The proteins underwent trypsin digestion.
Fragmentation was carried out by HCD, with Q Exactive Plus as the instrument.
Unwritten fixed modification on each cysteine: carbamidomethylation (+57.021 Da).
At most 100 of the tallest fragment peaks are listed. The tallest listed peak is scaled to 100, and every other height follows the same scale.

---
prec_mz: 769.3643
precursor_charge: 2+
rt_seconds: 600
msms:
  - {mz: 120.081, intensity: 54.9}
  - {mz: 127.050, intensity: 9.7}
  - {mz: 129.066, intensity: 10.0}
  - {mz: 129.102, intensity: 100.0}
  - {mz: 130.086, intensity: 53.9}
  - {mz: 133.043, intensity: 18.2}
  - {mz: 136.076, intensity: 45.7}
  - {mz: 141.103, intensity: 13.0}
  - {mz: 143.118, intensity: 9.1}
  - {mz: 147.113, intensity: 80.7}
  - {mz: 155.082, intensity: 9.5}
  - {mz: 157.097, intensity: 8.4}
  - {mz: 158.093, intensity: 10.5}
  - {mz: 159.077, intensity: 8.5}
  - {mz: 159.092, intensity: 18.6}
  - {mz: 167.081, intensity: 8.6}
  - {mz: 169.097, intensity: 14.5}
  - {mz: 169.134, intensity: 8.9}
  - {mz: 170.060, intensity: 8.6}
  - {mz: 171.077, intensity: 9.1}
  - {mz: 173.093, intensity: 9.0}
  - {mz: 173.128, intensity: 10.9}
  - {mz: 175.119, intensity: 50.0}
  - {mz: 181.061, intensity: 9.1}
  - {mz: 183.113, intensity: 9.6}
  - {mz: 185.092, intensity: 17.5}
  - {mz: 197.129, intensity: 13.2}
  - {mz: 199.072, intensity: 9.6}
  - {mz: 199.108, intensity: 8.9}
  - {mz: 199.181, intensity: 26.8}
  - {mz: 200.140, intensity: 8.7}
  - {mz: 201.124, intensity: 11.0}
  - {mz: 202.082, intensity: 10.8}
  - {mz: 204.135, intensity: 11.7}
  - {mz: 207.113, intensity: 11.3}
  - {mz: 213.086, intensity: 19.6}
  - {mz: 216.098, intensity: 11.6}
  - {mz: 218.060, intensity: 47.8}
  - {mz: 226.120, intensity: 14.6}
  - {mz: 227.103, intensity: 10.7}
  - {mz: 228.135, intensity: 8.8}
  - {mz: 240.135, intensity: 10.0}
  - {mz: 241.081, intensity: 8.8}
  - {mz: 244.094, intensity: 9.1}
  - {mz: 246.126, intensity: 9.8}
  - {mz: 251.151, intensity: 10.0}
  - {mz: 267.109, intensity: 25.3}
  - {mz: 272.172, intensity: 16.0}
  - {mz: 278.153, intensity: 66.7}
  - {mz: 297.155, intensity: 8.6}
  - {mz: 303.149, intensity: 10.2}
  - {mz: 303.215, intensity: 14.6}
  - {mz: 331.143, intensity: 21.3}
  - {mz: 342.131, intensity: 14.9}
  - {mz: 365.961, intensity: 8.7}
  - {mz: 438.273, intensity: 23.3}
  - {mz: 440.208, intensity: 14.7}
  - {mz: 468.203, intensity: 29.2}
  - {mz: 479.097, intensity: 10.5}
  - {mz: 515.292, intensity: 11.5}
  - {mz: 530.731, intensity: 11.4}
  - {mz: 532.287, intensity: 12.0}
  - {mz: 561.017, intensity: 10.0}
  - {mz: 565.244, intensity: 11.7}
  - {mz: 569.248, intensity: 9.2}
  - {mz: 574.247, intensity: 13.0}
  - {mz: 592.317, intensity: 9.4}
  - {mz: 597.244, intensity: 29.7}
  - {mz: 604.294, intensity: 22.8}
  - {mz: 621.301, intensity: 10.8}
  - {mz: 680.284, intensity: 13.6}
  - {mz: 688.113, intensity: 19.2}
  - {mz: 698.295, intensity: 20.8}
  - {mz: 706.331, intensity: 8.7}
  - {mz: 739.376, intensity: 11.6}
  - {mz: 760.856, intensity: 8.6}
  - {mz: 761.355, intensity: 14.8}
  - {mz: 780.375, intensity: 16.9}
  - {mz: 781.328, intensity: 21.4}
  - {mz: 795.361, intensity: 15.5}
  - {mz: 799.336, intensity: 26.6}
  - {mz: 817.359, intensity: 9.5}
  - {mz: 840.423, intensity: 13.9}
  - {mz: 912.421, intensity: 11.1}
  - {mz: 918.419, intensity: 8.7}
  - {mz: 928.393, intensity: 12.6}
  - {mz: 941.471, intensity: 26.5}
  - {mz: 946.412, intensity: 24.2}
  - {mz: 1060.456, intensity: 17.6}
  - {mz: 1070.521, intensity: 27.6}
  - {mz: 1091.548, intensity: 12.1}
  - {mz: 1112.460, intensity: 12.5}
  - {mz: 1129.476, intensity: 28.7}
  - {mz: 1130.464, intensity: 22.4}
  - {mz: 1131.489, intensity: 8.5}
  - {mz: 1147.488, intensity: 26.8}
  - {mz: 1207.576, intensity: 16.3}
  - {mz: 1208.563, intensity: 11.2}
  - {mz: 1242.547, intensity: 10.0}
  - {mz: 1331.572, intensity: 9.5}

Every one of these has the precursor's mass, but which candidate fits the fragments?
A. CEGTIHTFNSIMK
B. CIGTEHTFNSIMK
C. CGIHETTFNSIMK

C; CGIHETTFNSIMK.

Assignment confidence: confident, 99%
Fragment matches: 147.113 [y1 +K], 278.153 [y2 +M], 592.317 [y5 +NSI], 739.376 [y6 +F], 840.423 [y7 +T], 941.471 [y8 +T], 1070.521 [y9 +E], 1207.576 [y10 +H], 604.294 [y10 2+], 218.060 [b2 +CG], 331.143 [b3 +I], 468.203 [b4 +H], 597.244 [b5 +E], 698.295 [b6 +T], 799.336 [b7 +T], 946.412 [b8 +F], 1060.456 [b9 +N], 530.731 [b9 2+], 1147.488 [b10 +S], 574.247 [b10 2+], 129.102 [y1-H2O], 130.086 [y1-NH3], 680.284 [b6-H2O], 781.328 [b7-H2O], 928.393 [b8-H2O], 1129.476 [b10-H2O], 1130.464 [b10-NH3], 565.244 [b10-H2O 2+], 1242.547 [b11-H2O], 133.043 [a1], 303.149 [a3], 440.208 [a4], 569.248 [a5], 918.419 [a8], 760.856 [precursor-NH3 2+], 173.128 [int(SI-CO)], 183.113 [int(SI-H2O)], 201.124 [int(SI)], 202.082 [int(NS)], 251.151 [int(IH)], 267.109 [int(HE)], 120.081 [imm F], 761.355 [precursor-NH3 2+ isotope]